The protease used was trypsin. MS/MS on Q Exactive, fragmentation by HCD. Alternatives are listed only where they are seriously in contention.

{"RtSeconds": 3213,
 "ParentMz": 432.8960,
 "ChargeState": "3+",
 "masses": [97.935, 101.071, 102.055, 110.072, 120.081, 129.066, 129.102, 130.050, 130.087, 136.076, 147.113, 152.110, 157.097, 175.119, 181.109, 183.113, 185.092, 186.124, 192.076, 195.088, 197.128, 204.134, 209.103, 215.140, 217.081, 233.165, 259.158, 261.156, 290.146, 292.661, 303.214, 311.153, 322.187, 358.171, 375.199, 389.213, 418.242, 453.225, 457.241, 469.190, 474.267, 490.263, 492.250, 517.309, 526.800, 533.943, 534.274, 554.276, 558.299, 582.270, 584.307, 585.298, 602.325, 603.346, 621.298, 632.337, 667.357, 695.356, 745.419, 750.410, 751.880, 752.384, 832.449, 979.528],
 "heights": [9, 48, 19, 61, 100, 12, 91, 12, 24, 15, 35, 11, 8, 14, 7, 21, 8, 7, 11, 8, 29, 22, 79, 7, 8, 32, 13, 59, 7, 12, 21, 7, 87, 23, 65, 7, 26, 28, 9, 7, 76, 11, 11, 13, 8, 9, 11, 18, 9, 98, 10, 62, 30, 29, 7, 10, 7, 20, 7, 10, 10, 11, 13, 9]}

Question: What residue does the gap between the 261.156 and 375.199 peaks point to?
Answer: The step is 114.043; asparagine (N) has residue mass 114.043 and matches it.

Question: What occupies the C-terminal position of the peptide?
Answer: Lysine (K).

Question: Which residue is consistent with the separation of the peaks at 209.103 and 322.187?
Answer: The peaks are 113.084 apart, matching leucine or isoleucine (L/I) with residue mass 113.084.

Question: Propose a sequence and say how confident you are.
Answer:
  AHIMEIQVNGGK - very high

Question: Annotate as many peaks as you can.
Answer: y1 at 147.113; y2 at 204.134; y3 at 261.156; y4 at 375.199; y5 at 474.267; y6 at 602.325; b2 at 209.103; b3 at 322.187; b4 at 453.225; b5 at 582.270; b6 at 695.356; y1-H2O at 129.102; y1-NH3 at 130.087; y2-H2O at 186.124; y4-NH3 at 358.171; y5-NH3 at 457.241; y6-NH3 at 585.298; a2 at 181.109; a5 at 554.276; a6 at 667.357; imm. Q at 101.071; imm. E at 102.055; imm. H at 110.072

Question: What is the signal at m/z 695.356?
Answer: m/z 695.356 = b6; the first 6 residues (AHIMEI), charge 1+.